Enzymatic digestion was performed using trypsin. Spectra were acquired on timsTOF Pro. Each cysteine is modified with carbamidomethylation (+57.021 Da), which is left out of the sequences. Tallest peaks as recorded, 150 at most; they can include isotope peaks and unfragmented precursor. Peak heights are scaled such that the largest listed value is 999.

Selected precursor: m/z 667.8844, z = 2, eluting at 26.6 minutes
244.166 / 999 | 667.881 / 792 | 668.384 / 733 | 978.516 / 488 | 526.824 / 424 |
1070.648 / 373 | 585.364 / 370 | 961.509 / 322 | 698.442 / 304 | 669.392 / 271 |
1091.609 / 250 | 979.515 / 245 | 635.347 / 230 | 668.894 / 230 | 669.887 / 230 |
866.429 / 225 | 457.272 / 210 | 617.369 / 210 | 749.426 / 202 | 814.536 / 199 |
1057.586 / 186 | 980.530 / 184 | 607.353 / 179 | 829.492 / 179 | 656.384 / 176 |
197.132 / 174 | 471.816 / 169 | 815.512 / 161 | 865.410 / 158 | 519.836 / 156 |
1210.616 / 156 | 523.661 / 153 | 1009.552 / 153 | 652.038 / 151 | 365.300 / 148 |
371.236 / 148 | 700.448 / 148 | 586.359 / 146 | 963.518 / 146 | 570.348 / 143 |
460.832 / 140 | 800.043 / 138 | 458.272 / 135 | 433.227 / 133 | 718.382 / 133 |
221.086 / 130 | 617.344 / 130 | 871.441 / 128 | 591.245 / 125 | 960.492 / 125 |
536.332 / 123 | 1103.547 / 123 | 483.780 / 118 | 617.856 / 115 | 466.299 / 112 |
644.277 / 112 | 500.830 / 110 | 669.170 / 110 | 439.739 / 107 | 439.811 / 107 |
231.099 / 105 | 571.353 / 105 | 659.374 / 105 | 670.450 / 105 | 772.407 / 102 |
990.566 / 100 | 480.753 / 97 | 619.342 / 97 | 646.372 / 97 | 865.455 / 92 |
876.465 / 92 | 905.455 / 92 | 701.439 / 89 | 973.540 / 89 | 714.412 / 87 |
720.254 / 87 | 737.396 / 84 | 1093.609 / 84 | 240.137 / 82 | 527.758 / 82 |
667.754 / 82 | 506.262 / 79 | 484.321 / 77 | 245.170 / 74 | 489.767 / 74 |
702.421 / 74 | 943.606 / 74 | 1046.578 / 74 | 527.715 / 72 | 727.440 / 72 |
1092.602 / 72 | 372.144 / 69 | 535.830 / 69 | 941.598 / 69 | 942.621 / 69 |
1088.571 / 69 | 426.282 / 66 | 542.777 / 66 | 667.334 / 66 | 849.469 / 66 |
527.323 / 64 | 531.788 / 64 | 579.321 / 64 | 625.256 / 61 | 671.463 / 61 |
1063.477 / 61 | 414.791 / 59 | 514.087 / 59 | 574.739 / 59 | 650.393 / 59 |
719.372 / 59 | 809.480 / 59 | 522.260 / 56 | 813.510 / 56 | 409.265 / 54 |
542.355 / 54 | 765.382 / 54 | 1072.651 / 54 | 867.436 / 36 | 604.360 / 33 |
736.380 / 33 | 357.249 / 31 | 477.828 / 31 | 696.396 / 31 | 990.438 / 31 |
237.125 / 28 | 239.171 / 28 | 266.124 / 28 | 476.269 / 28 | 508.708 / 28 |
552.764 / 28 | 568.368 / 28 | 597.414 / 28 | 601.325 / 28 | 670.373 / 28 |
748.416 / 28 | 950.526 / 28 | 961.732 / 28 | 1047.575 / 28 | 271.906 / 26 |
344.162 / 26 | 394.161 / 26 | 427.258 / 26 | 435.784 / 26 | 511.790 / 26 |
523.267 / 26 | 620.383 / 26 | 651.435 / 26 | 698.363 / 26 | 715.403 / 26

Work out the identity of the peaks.
244.166 (y(2)), 667.881 (prec^2+), 668.384 (prec^2+ iso1), 978.516 (b(8)), 526.824 (y(9)-H2O^2+), 1070.648 (y(9)), 961.509 (b(8)-NH3), 1091.609 (b(9)), 979.515 (b(8) iso1), 635.347 (b(5)), 457.272 (int. LTEI), 617.369 (y(10)^2+), 607.353 (a(5)), 458.272 (int. LTEI iso1), 433.227 (b(7)^2+), 718.382 (b(6)-H2O), 617.344 (b(5)-H2O), 960.492 (b(8)-H2O), 659.374 (prec-NH3^2+), 480.753 (b(8)-H2O^2+), 245.170 (y(2) iso1), 489.767 (b(8)^2+), 535.830 (y(9)^2+), 941.598 (y(8)), 527.323 (y(9)-H2O^2+ iso1), 719.372 (b(6)-NH3), 522.260 (b(4)), 813.510 (y(7)), 736.380 (b(6)), 357.249 (y(3)), 237.125 (a(2)), 950.526 (a(8)), 394.161 (b(3)), 523.267 (b(4) iso1)

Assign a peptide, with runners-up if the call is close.
1) TYEKLTEIIPK - confident

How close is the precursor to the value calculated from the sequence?
Calculation gives m/z 667.8819, hence an error of +3.7 ppm.

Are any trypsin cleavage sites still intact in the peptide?
Missed cleavage count: 1; located after K4.

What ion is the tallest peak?
Peak at m/z 244.166, assigned y(2): the last 2 residues (PK), charge 1+.

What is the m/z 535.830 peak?
Assignment for m/z 535.830: y(9)^2+, i.e. the last 9 residues (EKLTEIIPK), charge 2+.